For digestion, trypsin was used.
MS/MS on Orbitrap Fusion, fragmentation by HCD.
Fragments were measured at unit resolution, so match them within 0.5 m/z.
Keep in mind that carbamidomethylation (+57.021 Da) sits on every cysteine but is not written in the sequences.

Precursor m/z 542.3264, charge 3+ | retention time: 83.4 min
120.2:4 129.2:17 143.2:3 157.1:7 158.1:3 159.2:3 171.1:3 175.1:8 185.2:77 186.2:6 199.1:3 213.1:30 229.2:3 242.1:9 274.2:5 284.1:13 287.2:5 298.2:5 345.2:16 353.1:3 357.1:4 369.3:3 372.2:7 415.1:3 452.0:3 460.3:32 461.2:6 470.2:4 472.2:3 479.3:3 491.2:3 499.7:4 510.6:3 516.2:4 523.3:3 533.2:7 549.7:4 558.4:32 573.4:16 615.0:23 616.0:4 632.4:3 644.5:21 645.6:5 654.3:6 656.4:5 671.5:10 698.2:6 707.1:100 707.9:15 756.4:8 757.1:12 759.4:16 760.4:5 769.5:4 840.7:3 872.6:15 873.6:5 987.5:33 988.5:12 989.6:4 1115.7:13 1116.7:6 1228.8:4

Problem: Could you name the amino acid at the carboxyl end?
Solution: Residue: arginine (R).

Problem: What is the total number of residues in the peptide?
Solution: The peptide has 15 residues.

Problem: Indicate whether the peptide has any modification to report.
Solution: No reportable modification.

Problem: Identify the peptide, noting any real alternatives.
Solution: IVALLKDLDALDAVR, 0.99

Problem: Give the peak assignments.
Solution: 175.1 [y1], 274.2 [y2], 345.2 [y3], 460.3 [y4], 573.4 [y5], 287.2 [y5++], 644.5 [y6], 759.4 [y7], 872.6 [y8], 987.5 [y9], 1115.7 [y10], 558.4 [y10++], 1228.8 [y11], 615.0 [y11++], 671.5 [y12++], 707.1 [y13++], 756.4 [y14++], 213.1 [b2], 284.1 [b3], 510.6 [b5], 157.1 [y1-H2O], 185.2 [a2], 461.2 [y4 M+1], 645.6 [y6 M+1], 760.4 [y7 M+1], 873.6 [y8 M+1], 988.5 [y9 M+1], 1116.7 [y10 M+1]

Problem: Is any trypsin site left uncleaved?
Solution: No cut occurred after K6, so the count is 1.

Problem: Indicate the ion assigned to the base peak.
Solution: m/z 707.1 is identified as y13++, representing the last 13 residues (ALLKDLDALDAVR), charge 2+.

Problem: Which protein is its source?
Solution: Putative glutathione S-transferase (TK0001_3286, A0A2N9ARC7), residues 15 to 29.

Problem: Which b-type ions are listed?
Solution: b2, b3 and b5.